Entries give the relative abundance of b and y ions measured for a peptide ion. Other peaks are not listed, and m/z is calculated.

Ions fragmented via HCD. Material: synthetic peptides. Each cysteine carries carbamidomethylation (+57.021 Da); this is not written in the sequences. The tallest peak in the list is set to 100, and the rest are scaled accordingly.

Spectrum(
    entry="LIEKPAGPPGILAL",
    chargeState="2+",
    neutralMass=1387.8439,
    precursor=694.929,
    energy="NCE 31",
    mzs=[132.102,203.139,227.175,316.223,356.218,403.742,429.307,452.269,480.779,484.313,537.321,581.366,583.381,593.863,629.382,638.387,652.403,680.434,709.424,737.456,806.477,903.530,905.545,960.551,1033.641,1073.635,1162.683,1186.719,1257.757,1275.767],
    intensities=[20,62,74,21,21,12,1,11,100,8,80,2,10,23,8,2,9,20,21,7,10,4,20,88,9,95,19,19,4,1],
    assignment=["y1+","y2+","b2+","y3+","b3+","b8++","y4+","b9++","b10++","b4+","b11++","b5+","y6+","b12++","b13++","y13++","b6+","y7+","b7+","y8+","b8+","b9+","y10+","b10+","y11+","b11+","y12+","b12+","b13+","y13+"]
)

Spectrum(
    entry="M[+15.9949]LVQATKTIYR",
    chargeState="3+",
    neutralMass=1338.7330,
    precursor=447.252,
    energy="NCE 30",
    mzs=[175.119,261.127,276.661,338.182,340.708,360.195,426.751,451.266,490.780,540.314,552.314,596.856,680.409,852.494,980.552],
    intensities=[17,11,2,27,7,10,21,31,30,43,100,15,19,34,9],
    assignment=["y1+","b2+","y4++","y2+","y5++","b3+","y7++","y3+","y8++","y9++","y4+","y10++","y5+","y7+","y8+"]
)

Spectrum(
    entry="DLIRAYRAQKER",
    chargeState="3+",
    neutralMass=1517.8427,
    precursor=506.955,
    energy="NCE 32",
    mzs=[175.119,229.118,304.162,316.180,432.257,444.756,475.762,480.275,511.281,544.304,560.315,608.352,631.352,672.873],
    intensities=[100,23,9,9,9,23,9,9,55,9,9,18,23,64],
    assignment=["y1+","b2+","y2+","y5++","y3+","b7++","y7++","b8++","y8++","b9++","y4+","b10++","y5+","b11++"]
)

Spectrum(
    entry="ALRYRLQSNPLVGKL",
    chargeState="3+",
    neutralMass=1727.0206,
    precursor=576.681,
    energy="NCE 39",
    mzs=[132.102,185.128,260.197,317.218,330.701,341.230,416.287,451.272,494.788,551.809,600.336,626.424,656.878,706.412,734.923,798.970,1199.664],
    intensities=[7,3,9,7,1,2,1,2,7,100,51,1,60,12,14,3,1],
    assignment=["y1+","b2+","y2+","y3+","b5++","b3+","y4+","b7++","b8++","b9++","b10++","y6+","b11++","b12++","b13++","b14++","b10+"]
)

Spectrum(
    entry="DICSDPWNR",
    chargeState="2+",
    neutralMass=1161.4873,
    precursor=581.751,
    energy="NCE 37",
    mzs=[175.119,229.118,286.651,289.162,389.149,475.241,572.294,687.321,774.353,934.384],
    intensities=[9,6,3,4,2,5,100,4,9,14],
    assignment=["y1+","b2+","y4++","y2+","b3+","y3+","y4+","y5+","y6+","y7+"]
)

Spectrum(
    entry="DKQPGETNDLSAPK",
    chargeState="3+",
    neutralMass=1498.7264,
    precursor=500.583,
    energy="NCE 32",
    mzs=[147.113,244.129,244.166,263.635,315.203,328.156,372.188,372.698,378.680,402.235,423.222,469.241,493.215,515.319,526.262,564.780,593.273,630.346,655.305,744.389,756.352,845.436,870.395,974.479,985.422,1031.500],
    intensities=[13,28,100,4,21,4,48,1,3,62,2,3,2,30,10,14,1,40,18,28,5,17,1,3,7,5],
    assignment=["y1+","b2+","y2+","b5++","y3+","b6++","b3+","y7++","b7++","y4+","y8++","b4+","b9++","y5+","b5+","y11++","b11++","y6+","b6+","y7+","b7+","y8+","b8+","y9+","b9+","y10+"]
)

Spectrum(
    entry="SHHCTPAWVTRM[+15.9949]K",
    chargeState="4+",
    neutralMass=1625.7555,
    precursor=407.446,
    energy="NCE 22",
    mzs=[181.582,225.098,261.598,312.121,335.516,362.157,396.166,418.726,422.542,454.245,468.229,489.206,502.771,513.915,522.188,551.297,553.295,623.235,633.310,650.365,791.325,836.445],
    intensities=[4,3,4,18,13,4,3,5,3,6,3,4,100,4,3,5,3,3,3,4,1,1],
    assignment=["b3++","b2+","b4++","b5++","y8+++","b3+","b7++","y6++","y10+++","y7++","y11+++","b8++","y8++","y12+++","b4+","y4+","y9++","b5+","y10++","y5+","b7+","y6+"]
)

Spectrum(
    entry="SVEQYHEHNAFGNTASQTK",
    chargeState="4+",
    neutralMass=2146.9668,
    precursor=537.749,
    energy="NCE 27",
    mzs=[147.113,187.108,232.129,248.160,267.648,316.150,318.172,375.497,376.219,399.176,444.209,463.251,505.720,534.288,538.903,562.741,598.260,634.279,635.336,654.629,671.794,700.305,744.331,757.326,771.358,806.400,807.850,852.890,873.374,953.469,1010.433,1195.513],
    intensities=[4,34,3,18,3,3,5,2,4,3,2,100,13,43,3,12,28,1,13,6,11,20,3,41,2,5,13,1,1,2,2,2],
    assignment=["y1+","b2+","y4++","y2+","y5++","b3+","y6++","b9+++","y3+","b10+++","b4+","y4+","b8++","y5+","b14+++","b9++","b10++","b17+++","y6+","y17+++","b11++","b12++","b6+","b13++","y14++","y8+","b14++","y15++","b7+","y9+","b8+","b10+"]
)

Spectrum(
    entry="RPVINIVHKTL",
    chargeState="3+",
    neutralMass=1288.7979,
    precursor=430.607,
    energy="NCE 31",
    mzs=[132.102,233.150,249.655,254.161,290.682,299.190,347.224,353.230,361.245,465.288,466.314,498.303,529.335,579.859,580.357,597.372,693.441,710.456,792.509,824.499,929.568],
    intensities=[6,5,8,9,5,7,4,60,20,3,32,33,12,8,100,14,30,3,11,3,4],
    assignment=["y1+","y2+","y4++","b2+","b5++","y5++","b6++","b3+","y3+","b8++","b4+","y4+","b9++","b10++","b5+","y5+","b6+","y6+","b7+","y7+","b8+"]
)

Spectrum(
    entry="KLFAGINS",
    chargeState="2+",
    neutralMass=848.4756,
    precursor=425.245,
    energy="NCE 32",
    mzs=[106.050,220.093,242.186,389.255,460.292,517.313,630.397,744.440],
    intensities=[45,33,10,9,15,100,50,9],
    assignment=["y1+","y2+","b2+","b3+","b4+","b5+","b6+","b7+"]
)